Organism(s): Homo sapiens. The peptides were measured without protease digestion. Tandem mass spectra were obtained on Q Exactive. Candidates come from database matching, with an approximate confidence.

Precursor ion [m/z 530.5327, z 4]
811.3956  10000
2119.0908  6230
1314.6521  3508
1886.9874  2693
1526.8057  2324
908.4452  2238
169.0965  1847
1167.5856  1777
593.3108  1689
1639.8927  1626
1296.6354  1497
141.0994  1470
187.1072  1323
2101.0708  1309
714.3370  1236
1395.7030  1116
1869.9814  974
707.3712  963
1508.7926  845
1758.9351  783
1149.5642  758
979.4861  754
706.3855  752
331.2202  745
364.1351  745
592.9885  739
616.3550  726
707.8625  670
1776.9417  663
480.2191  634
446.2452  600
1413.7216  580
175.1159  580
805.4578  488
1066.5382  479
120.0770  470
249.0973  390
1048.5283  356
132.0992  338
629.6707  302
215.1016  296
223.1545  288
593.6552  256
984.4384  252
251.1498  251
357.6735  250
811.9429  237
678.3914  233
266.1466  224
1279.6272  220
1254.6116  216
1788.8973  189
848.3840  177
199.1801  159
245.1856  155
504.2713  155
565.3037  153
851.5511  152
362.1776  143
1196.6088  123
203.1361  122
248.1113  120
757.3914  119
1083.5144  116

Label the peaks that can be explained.
175.1159 y1 | 187.1072 a2 | 215.1016 b2 | 223.1545 int(HI-CO) | 251.1498 int(HI) | 331.2202 y2 | 446.2452 y3 | 480.2191 b4 | 592.9885 y14^3+ | 593.3108 b5 | 678.3914 a6 | 706.3855 b6 | 707.3712 y11^2+ | 805.4578 b7 | 811.9429 y13-NH3^2+ | 1048.5283 y8-H2O | 1066.5382 y8 | 1149.5642 y9-H2O | 1167.5856 y9 | 1296.6354 y10-H2O | 1314.6521 y10 | 1395.7030 y11-H2O | 1413.7216 y11 | 1508.7926 y12-H2O | 1526.8057 y12 | 1639.8927 y13 | 1758.9351 y14-H2O | 1776.9417 y14 | 1788.8973 b15 | 1886.9874 y15-H2O | 2119.0908 precursor

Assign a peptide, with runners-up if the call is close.
1. DVQHIIVFTATRYEDRR (almost certain, 99%)

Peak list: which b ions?
b2, b4, b5, b6, b7 and b15.

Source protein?
Proprotein convertase subtilisin/kexin type 7 (PCSK7, Q16549), residues 430 to 446.

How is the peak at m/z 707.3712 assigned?
Peak m/z 707.3712 -> y11^2+: the last 11 residues (VFTATRYEDRR), charge 2+.

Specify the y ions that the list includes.
y1, y2, y3, y8, y9, y10, y11, y12, y13 and y14.